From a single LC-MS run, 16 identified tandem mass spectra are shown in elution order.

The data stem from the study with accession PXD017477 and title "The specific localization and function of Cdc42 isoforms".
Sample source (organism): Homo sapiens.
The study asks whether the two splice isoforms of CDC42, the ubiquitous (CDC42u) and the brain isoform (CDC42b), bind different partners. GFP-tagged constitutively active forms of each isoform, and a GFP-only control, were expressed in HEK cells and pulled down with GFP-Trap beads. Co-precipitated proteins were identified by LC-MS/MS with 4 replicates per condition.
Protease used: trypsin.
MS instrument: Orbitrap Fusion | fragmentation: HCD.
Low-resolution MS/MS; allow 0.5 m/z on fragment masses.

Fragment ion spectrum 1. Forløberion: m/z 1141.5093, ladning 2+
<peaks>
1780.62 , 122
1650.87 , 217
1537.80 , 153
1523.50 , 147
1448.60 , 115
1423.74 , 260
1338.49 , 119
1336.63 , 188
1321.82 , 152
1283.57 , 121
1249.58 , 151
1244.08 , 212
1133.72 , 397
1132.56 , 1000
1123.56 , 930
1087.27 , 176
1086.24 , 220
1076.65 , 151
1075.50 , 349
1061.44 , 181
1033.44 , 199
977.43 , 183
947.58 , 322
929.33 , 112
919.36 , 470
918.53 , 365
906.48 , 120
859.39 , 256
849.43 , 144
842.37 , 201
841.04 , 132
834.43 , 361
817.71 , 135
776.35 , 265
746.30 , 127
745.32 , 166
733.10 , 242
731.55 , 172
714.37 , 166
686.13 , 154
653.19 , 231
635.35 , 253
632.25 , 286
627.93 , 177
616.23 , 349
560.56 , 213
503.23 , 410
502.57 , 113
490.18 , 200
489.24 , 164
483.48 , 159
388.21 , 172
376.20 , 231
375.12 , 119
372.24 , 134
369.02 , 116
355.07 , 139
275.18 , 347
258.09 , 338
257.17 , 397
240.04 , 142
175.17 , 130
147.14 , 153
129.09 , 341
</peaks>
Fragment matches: 147.14 (y1), 275.18 (y2), 388.21 (y3), 503.23 (y4), 632.25 (y5), 731.55 (y6), 834.43 (y7), 947.58 (y8), 1061.44 (y9), 1249.58 (y11), 1336.63 (y12), 1423.74 (y13), 1537.80 (y14), 372.24 (b3), 616.23 (b5), 745.32 (b6), 859.39 (b7), 1033.44 (b9), 1448.60 (b13), 776.35 (b14++), 1650.87 (b15), 129.09 (y1-H2O), 257.17 (y2-H2O), 714.37 (y6-NH3), 240.04 (b2-H2O), 355.07 (b3-NH3), 842.37 (b7-NH3), 929.33 (b8-NH3), 918.53 (a8), 1132.56 (precursor-H2O++)
Likeliest peptide: KENEDENSSSTNLCVEDLQK
Match confidence: 0.90
Species: Homo sapiens

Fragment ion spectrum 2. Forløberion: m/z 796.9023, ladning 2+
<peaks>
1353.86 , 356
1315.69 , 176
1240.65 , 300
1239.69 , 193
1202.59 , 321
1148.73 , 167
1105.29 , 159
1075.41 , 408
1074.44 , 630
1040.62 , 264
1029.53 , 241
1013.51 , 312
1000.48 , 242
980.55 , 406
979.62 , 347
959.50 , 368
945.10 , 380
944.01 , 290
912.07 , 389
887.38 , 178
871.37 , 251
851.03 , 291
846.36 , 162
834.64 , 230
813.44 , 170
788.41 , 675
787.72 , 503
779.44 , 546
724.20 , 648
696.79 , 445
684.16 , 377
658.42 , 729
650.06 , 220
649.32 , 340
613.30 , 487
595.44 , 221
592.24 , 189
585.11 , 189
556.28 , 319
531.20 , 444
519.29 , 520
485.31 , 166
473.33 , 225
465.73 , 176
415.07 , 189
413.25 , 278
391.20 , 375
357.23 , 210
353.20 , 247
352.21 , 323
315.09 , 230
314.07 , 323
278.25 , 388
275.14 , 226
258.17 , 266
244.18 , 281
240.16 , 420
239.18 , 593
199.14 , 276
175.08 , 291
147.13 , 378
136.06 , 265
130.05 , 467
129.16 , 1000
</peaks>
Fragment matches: 147.13 (y1), 278.25 (y2), 391.20 (y3), 519.29 (y4), 834.64 (y7), 531.20 (b5), 846.36 (b8), 959.50 (b9), 1074.44 (b10), 1202.59 (b11), 1315.69 (b12), 658.42 (b12++), 129.16 (y1-H2O), 473.33 (y8-H2O++), 613.30 (b6-NH3), 244.18 (a2), 787.72 (precursor-H2O++), 1075.41 (b10 iso1)
Likeliest peptide: DRGSDVESLDKLMK
Match confidence: 0.99
Chemical formula: C65H113N19O25S | Calculated monoisotopic mass: 1591.7876 Da | Species: Homo sapiens | Stretches of unproven order: D1-D5, V6-E7

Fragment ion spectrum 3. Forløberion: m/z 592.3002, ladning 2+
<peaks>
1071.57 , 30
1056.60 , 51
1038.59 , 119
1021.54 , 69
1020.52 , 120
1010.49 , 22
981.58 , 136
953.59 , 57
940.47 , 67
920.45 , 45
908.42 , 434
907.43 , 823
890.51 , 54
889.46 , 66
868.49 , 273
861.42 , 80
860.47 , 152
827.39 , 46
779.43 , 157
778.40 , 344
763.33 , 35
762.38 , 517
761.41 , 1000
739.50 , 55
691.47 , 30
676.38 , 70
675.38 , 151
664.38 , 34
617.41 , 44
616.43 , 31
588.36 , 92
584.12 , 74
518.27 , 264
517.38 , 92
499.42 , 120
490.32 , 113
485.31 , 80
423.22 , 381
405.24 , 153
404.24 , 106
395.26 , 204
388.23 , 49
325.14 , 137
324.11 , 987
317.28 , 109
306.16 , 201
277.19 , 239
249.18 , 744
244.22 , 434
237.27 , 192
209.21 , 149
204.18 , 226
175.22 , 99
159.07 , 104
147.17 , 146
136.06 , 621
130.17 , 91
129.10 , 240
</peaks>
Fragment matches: 147.17 (y1), 244.22 (y2), 664.38 (y6), 761.41 (y7), 860.47 (y8), 499.42 (y9++), 324.11 (b3), 423.22 (b4), 827.39 (b8), 940.47 (b9), 129.10 (y1-H2O), 306.16 (b3-H2O), 405.24 (b4-H2O), 159.07 (a2), 395.26 (a4), 762.38 (y7 iso1), 861.42 (y8 iso1)
Likeliest peptide: GEHVPGFCLPK
Match confidence: 0.90
Species: Homo sapiens

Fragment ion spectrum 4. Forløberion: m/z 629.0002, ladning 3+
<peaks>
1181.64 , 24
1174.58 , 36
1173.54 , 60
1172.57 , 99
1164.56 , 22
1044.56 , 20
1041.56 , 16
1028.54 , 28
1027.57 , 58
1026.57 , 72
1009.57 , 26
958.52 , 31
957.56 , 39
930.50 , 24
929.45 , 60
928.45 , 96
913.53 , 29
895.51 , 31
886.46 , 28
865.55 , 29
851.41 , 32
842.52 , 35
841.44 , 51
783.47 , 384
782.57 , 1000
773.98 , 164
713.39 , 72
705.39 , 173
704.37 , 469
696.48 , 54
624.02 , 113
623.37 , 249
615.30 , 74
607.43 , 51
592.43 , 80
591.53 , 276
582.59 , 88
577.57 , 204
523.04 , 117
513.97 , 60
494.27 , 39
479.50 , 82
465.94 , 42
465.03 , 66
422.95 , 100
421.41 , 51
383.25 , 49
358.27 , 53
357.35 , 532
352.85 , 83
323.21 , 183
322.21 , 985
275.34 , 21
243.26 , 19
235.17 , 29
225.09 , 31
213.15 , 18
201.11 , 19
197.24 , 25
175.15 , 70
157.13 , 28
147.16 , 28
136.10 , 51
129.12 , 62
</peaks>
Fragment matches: 175.15 (y1), 322.21 (y2), 494.27 (y4), 607.43 (y5), 704.37 (y6), 352.85 (y6++), 841.44 (y7), 928.45 (y8), 1041.56 (y9), 1172.57 (y10), 713.39 (b6), 357.35 (b6++), 422.95 (b7++), 957.56 (b8), 479.50 (b8++), 1044.56 (b9), 523.04 (b9++), 1181.64 (b10), 591.53 (b10++), 782.57 (b14++), 1026.57 (b9-H2O), 1164.56 (b10-NH3), 582.59 (b10-H2O++), 129.12 (a1), 623.37 (precursor-H2O+++), 705.39 (y6 iso1), 842.52 (y7 iso1), 929.45 (y8 iso1), 1173.54 (y10 iso1)
Likeliest peptide: RRLTADMISHPLGDFR
Match confidence: 0.99
Chemical formula: C81H133N27O23S | Calculated monoisotopic mass: 1883.9788 Da | Species: Homo sapiens | Stretches of unproven order: R1-D6, G13-D14

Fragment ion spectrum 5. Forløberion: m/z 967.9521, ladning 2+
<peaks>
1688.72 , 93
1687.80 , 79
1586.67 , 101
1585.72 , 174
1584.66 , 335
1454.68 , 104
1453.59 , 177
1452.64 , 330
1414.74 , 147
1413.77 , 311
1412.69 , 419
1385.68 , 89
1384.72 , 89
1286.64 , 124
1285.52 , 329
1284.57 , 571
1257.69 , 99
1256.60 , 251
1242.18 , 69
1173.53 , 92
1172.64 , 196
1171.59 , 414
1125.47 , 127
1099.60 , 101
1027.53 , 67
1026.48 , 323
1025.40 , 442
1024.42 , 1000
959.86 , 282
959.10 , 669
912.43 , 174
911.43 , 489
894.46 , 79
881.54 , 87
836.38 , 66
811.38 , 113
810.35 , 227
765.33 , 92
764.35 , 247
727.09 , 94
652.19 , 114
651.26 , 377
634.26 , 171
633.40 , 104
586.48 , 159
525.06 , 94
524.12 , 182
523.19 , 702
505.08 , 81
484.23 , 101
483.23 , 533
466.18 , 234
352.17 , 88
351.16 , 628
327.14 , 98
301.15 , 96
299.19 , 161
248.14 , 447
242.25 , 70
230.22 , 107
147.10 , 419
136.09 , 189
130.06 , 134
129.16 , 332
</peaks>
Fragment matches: 147.10 (y1), 248.14 (y2), 351.16 (y3), 523.19 (y5), 651.26 (y6), 764.35 (y7), 911.43 (y8), 1026.48 (y9), 1125.47 (y10), 1452.64 (y13), 727.09 (y13++), 327.14 (b2), 483.23 (b3), 810.35 (b6), 1024.42 (b8), 1171.59 (b9), 586.48 (b9++), 1284.57 (b10), 1412.69 (b11), 1584.66 (b13), 1687.80 (b14), 129.16 (y1-H2O), 230.22 (y2-H2O), 634.26 (y6-NH3), 894.46 (y8-NH3), 299.19 (a2), 1256.60 (a10), 1384.72 (a11), 466.18 (y4 or b3-NH3), 959.10 (precursor-H2O++), 352.17 (y3 iso1), 484.23 (b3 iso1), 524.12 (y5 iso1), 652.19 (y6 iso1), 765.33 (y7 iso1), 811.38 (b6 iso1), 912.43 (y8 iso1), 1025.40 (b8 iso1), 1027.53 (y9 iso1), 1172.64 (b9 iso1), 1285.52 (b10 iso1), 1413.77 (b11 iso1), 1453.59 (y13 iso1), 1585.72 (b13 iso1), 1688.72 (b14 iso1)
Likeliest peptide: YYRPTEVDFLQGDCTK
Match confidence: 0.90
Species: Homo sapiens

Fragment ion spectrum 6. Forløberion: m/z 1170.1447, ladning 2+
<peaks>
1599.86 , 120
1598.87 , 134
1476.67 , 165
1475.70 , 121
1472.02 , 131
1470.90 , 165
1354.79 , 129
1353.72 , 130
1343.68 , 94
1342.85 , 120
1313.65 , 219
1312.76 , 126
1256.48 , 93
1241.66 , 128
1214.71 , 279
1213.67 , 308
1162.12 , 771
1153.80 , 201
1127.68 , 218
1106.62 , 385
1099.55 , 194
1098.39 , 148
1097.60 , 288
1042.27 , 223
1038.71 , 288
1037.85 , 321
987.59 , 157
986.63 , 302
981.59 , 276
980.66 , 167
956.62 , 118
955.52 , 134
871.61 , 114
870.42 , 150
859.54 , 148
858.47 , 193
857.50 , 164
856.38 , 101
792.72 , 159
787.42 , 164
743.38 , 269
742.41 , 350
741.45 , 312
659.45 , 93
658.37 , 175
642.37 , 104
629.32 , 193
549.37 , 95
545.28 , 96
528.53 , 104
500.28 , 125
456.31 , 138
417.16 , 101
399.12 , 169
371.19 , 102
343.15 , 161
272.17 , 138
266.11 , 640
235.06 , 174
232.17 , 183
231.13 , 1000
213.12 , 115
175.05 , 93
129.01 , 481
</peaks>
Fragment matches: 417.16 (y4), 545.28 (y5), 658.37 (y6), 787.42 (y7), 858.47 (y8), 986.63 (y9), 371.19 (b3), 500.28 (b4), 629.32 (b5), 742.41 (b6), 870.42 (b7), 1127.68 (b9), 1353.72 (b11), 741.45 (b12++), 129.01 (y1-H2O), 980.66 (b8-H2O), 981.59 (b8-NH3), 343.15 (a3), 1099.55 (y10 or a9), 1162.12 (precursor-NH3++), 659.45 (y6 iso1), 987.59 (y9 iso1), 1354.79 (b11 iso1)
Likeliest peptide: KEIEELKQELIQAEIQNGVK
Match confidence: 0.99
Chemical formula: C102H175N27O35 | Calculated monoisotopic mass: 2338.2744 Da | Species: Homo sapiens | Stretches of unproven order: K1-I3, Q8-E9, N17-K20

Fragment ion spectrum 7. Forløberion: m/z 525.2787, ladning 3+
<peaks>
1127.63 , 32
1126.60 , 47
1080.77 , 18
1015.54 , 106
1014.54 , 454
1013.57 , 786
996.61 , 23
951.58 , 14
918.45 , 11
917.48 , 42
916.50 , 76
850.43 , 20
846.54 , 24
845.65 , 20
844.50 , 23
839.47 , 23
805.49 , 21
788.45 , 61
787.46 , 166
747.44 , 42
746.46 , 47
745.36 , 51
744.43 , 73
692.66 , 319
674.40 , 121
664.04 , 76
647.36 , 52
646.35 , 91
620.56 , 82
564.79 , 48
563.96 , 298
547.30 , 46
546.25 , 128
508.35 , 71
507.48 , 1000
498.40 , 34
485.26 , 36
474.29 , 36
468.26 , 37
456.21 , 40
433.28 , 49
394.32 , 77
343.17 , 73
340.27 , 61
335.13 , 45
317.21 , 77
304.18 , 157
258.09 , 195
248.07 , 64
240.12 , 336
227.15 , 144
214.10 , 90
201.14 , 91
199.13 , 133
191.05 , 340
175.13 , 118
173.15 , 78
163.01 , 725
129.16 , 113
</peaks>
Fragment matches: 175.13 (y1), 304.18 (y2), 433.28 (y3), 546.25 (y4), 674.40 (y5), 787.46 (y6), 916.50 (y7), 1013.57 (y8), 507.48 (y8++), 1126.60 (y9), 563.96 (y9++), 620.56 (y10++), 664.04 (y11++), 692.66 (y12++), 191.05 (b2), 248.07 (b3), 335.13 (b4), 498.40 (y8-H2O++), 163.01 (a2), 547.30 (y4 iso1), 788.45 (y6 iso1), 917.48 (y7 iso1), 1014.54 (y8 iso1), 1127.63 (y9 iso1)
Likeliest peptide: SCGSLLPELKLEER
Match confidence: 0.90
Species: Homo sapiens

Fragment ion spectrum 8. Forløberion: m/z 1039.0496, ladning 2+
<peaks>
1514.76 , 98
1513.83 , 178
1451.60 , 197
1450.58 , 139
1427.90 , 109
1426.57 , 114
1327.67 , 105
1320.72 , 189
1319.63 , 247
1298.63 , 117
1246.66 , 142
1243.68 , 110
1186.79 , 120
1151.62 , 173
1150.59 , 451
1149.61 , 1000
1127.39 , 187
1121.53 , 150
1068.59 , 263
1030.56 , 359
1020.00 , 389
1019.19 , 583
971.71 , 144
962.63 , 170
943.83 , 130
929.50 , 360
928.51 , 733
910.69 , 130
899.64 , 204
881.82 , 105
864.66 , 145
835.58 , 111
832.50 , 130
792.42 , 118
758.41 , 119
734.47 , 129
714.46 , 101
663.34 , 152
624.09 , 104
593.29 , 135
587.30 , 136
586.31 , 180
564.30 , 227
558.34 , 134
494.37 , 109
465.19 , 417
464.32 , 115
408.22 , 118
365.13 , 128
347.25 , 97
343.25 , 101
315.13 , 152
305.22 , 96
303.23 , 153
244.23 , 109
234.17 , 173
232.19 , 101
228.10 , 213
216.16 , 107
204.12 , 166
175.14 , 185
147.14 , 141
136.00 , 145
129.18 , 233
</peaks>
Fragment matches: 147.14 (y1), 234.17 (y2), 305.22 (y3), 408.22 (y4), 465.19 (y5), 564.30 (y6), 663.34 (y7), 734.47 (y8), 928.51 (y10), 228.10 (b2), 1149.61 (b10), 1246.66 (b11), 624.09 (b11++), 1513.83 (b14), 129.18 (y1-H2O), 216.16 (y2-H2O), 835.58 (b7 or b16++), 136.00 (imm(Y)), 929.50 (y10 iso1), 1150.59 (b10 iso1), 1514.76 (b14 iso1)
Likeliest peptide: ARPYLFSNSLPPAVVGCASK
Match confidence: 0.90
Species: Homo sapiens

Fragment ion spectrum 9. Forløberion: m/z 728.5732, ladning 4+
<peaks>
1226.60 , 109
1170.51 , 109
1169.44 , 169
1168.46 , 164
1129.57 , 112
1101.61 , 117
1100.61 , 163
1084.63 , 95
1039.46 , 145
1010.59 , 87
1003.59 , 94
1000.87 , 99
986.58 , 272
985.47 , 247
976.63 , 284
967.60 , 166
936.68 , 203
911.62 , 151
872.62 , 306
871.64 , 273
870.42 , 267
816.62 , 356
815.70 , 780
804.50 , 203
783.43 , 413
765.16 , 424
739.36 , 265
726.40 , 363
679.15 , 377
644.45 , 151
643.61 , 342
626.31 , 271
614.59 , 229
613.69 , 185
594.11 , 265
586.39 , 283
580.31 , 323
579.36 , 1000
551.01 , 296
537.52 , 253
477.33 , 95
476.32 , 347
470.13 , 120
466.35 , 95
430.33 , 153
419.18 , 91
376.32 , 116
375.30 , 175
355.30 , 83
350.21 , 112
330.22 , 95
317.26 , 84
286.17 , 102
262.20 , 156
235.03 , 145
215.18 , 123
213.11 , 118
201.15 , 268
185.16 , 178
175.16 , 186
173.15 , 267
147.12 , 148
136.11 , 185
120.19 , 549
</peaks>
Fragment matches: 175.16 (y1), 262.20 (y2), 375.30 (y3), 476.32 (y4), 579.36 (y5), 726.40 (y6), 783.43 (y7), 870.42 (y8), 985.47 (y9), 815.70 (y15++), 201.15 (b2), 986.58 (y19-H2O++), 330.22 (b3-H2O), 1084.63 (b22-H2O++), 173.15 (a2), 120.19 (imm(F)), 136.11 (imm(Y)), 477.33 (y4 iso1), 580.31 (y5 iso1)
Likeliest peptide: LSFDSSPTSSTDGHSSYGLDSGFCTISR
Match confidence: 0.90
Species: Homo sapiens

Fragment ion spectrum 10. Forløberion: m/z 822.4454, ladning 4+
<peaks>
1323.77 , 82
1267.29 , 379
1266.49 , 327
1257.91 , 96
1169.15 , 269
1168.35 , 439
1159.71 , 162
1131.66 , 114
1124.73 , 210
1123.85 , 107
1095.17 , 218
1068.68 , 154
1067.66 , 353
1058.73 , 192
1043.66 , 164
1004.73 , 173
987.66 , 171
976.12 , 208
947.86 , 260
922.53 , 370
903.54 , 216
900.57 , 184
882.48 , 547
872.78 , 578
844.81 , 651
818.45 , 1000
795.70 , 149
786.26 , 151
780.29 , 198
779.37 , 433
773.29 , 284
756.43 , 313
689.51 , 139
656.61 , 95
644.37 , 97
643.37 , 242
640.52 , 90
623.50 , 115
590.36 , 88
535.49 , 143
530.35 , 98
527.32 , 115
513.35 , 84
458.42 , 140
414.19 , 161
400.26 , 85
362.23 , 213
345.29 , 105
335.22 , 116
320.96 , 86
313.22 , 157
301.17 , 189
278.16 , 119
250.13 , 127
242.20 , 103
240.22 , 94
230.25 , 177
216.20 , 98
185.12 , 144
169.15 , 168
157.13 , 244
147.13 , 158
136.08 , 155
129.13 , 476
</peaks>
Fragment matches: 147.13 (y1), 362.23 (y3), 590.36 (y5), 689.51 (y6), 903.54 (y8), 1168.35 (y22++), 779.37 (y22+++), 1266.49 (y24++), 844.81 (y24+++), 882.48 (y25+++), 230.25 (b2), 530.35 (b5), 643.37 (b6), 756.43 (b7), 795.70 (b23+++), 129.13 (y1-H2O), 644.37 (b6 iso1)
Likeliest peptide: TKDGQILPVPNVVVRDVACGANHTLVLDSQK
Match confidence: 0.90
Species: Homo sapiens

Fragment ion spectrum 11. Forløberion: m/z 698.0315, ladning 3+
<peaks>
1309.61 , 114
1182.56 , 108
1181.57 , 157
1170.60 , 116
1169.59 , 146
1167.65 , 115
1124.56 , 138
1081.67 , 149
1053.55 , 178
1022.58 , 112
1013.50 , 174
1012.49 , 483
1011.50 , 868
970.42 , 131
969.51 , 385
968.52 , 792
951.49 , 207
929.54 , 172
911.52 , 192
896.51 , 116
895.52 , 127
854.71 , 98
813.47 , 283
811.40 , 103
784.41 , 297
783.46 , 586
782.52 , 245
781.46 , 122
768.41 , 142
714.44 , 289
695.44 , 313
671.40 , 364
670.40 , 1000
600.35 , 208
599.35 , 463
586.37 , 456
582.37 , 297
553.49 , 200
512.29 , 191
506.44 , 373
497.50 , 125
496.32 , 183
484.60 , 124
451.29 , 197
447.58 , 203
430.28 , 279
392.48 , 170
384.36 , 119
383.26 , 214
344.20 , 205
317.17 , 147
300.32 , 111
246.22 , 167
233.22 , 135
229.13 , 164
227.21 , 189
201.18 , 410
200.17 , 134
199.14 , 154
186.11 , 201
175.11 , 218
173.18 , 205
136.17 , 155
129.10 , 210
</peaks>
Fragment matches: 175.11 (y1), 246.22 (y2), 383.26 (y3), 496.32 (y4), 599.35 (y5), 300.32 (y5++), 670.40 (y6), 783.46 (y7), 911.52 (y8), 968.52 (y9), 1081.67 (y10), 201.18 (b2), 451.29 (b4), 695.44 (b6), 782.52 (b7), 1011.50 (b9), 506.44 (b9++), 1124.56 (b10), 1181.57 (b11), 1309.61 (b12), 229.13 (y2-NH3), 173.18 (a2), 600.35 (y5 iso1), 671.40 (y6 iso1), 784.41 (y7 iso1), 969.51 (y9 iso1), 1012.49 (b9 iso1), 1182.56 (b11 iso1)
Likeliest peptide: SLLHMISNDIGQLACLHAR
Match confidence: 0.90
Species: Homo sapiens

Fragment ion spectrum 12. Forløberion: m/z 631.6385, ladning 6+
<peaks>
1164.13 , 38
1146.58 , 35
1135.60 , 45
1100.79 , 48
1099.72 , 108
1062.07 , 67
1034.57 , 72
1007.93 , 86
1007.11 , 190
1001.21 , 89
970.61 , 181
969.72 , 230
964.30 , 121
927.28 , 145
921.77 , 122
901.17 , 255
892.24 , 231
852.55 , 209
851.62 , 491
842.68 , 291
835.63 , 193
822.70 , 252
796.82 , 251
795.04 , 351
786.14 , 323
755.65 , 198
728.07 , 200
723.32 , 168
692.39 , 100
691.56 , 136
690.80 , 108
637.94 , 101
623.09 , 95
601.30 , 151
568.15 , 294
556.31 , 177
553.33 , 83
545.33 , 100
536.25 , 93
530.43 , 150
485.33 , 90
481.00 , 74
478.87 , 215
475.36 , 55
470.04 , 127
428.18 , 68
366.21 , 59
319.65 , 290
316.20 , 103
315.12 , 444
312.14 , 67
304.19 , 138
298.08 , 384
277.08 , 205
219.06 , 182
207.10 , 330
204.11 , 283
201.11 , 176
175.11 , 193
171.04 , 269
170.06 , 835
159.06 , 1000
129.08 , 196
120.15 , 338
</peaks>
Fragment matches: 175.11 (y1), 556.31 (y4), 478.87 (y7++), 536.25 (y8++), 901.17 (y15++), 969.72 (y16++), 1099.72 (y18++), 1164.13 (y19++), 1062.07 (y26+++), 315.12 (b2), 428.18 (b3), 1135.60 (b9), 298.08 (b2-NH3), 120.15 (imm(F)), 159.06 (imm(W))
Likeliest peptide: WQISSFEEQDAHELFHVITSSLEDERDRQPR
Match confidence: 0.99
Chemical formula: C164H246N48O56 | Calculated monoisotopic mass: 3783.7877 Da | Species: Homo sapiens | Stretches of unproven order: W1-Q2, F6-Q9, D10-H12, L14-F15, V17-E23, E25-D27, R28-P30

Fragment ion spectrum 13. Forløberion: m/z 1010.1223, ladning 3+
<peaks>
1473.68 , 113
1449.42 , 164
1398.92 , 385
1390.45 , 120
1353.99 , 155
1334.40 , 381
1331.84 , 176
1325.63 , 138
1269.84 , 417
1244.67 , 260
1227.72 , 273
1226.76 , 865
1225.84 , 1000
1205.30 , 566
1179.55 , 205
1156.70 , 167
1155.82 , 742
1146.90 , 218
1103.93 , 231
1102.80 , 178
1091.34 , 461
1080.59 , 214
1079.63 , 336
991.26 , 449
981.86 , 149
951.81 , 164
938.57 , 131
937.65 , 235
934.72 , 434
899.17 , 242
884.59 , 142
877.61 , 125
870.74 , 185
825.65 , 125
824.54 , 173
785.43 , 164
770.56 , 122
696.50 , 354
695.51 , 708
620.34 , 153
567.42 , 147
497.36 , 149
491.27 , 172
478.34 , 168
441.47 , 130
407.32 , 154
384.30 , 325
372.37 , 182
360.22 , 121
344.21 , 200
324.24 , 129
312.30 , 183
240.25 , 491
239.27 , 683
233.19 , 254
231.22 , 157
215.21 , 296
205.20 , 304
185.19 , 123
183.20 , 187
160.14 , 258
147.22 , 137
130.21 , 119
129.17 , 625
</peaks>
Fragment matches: 147.22 (y1), 407.32 (y3), 478.34 (y4), 770.56 (y6), 884.59 (y7), 1473.68 (y13), 899.17 (y16++), 934.72 (y17++), 991.26 (y18++), 1091.34 (y20++), 1155.82 (y21++), 1205.30 (y22++), 1269.84 (y23++), 1334.40 (y24++), 1398.92 (y25++), 1449.42 (y26++), 233.19 (b2), 491.27 (b4), 620.34 (b5), 129.17 (y1-H2O), 215.21 (b2-H2O), 344.21 (b3-H2O), 205.20 (a2), 870.74 (y15++ or b16-H2O++)
Likeliest peptide: MTEEEVETVLAGHEDSNGCINYEAFLK
Match confidence: 0.90
Species: Homo sapiens

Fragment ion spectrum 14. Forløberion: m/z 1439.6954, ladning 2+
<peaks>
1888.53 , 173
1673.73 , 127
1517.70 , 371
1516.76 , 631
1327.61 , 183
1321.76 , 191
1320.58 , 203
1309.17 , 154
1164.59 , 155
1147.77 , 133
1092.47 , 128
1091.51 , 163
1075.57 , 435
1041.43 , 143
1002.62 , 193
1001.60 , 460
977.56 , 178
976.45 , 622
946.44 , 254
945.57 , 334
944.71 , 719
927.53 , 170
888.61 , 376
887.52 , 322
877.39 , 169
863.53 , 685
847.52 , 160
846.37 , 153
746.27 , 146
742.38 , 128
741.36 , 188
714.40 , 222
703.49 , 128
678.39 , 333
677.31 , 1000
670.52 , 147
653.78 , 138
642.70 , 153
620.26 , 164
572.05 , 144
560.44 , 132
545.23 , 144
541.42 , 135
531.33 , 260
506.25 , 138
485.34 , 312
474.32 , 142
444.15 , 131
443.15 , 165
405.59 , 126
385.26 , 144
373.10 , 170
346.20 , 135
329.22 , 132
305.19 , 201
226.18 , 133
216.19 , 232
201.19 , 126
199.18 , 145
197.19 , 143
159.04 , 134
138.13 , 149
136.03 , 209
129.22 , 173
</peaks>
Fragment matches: 305.19 (y3), 677.31 (y6), 863.53 (y8), 976.45 (y9), 1075.57 (y10), 1320.58 (y13), 1516.76 (y15), 201.19 (b2), 1041.43 (b10), 216.19 (y2-H2O), 846.37 (y8-NH3), 474.32 (b5-H2O), 877.39 (b9-NH3), 678.39 (y6 iso1), 977.56 (y9 iso1), 1321.76 (y13 iso1), 1517.70 (y15 iso1)
Likeliest peptide: SIFGSSNNSFSSFPVSSAVLGEPFQASK
Match confidence: 0.90
Chemical formula: C129H192N32O43 | Calculated monoisotopic mass: 2877.3821 Da | Species: Homo sapiens | Stretches of unproven order: S1-I2, F3-F10, S11-F13, P14-V15, S16-A18, G21-E22, P23-Q25, A26-K28

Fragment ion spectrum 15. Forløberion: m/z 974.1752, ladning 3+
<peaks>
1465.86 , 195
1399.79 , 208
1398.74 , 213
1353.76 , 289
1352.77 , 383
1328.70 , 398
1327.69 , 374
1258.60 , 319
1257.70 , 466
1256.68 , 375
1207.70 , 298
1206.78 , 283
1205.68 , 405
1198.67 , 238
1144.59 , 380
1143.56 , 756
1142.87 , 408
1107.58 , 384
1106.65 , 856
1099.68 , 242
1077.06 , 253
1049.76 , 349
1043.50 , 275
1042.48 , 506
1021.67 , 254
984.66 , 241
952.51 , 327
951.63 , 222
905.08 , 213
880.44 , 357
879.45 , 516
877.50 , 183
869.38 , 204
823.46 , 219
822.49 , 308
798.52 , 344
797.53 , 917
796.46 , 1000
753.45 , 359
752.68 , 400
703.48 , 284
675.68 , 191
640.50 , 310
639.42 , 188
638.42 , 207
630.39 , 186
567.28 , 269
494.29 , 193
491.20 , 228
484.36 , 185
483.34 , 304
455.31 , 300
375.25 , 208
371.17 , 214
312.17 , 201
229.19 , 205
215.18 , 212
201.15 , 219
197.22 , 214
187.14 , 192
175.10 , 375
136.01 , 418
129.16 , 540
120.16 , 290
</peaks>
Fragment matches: 175.10 (y1), 312.17 (y2), 822.49 (y6), 879.45 (y7), 1042.48 (y8), 1143.56 (y9), 1256.68 (y10), 1327.69 (y11), 1398.74 (y12), 796.46 (b7), 640.50 (b12++), 675.68 (b13++), 1021.67 (b20++), 1106.65 (b22++), 120.16 (imm(F)), 136.01 (imm(Y)), 880.44 (y7 iso1), 1043.50 (y8 iso1), 1144.59 (y9 iso1), 1399.79 (y12 iso1)
Likeliest peptide: TRENPVVPIGCLATAAALTYGLYSFHR
Match confidence: 0.90
Species: Homo sapiens

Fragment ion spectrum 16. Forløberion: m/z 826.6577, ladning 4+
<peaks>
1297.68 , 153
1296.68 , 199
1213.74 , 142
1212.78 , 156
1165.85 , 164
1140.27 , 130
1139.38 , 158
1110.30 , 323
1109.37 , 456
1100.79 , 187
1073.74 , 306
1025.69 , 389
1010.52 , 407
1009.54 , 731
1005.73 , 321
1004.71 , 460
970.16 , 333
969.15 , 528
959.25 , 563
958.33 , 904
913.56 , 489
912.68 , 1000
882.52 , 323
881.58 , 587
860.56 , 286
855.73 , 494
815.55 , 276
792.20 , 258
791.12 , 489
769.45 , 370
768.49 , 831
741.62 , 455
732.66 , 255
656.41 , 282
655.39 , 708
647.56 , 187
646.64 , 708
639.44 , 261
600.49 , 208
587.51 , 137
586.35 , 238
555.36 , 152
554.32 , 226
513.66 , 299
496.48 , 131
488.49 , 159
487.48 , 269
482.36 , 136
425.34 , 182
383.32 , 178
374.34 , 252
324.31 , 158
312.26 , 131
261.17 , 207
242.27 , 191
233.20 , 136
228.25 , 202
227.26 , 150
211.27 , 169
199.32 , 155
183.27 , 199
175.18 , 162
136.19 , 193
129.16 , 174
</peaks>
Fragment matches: 425.34 (y3), 554.32 (y4), 655.39 (y5), 768.49 (y6), 881.58 (y7), 1009.54 (y8), 1296.68 (y11), 312.26 (b3), 383.32 (b4), 482.36 (b5), 741.62 (b14++), 791.12 (b15++), 855.73 (b16++), 969.15 (b18++), 646.64 (b18+++), 1004.71 (b19++), 1139.38 (b22-H2O++), 175.18 (y1 or b2), 656.41 (y5 iso1), 769.45 (y6 iso1), 882.52 (y7 iso1), 1010.52 (y8 iso1), 1297.68 (y11 iso1)
Likeliest peptide: SSHAVELACRDPSQVENLASSLQLITECFR
Match confidence: 0.90
Species: Homo sapiens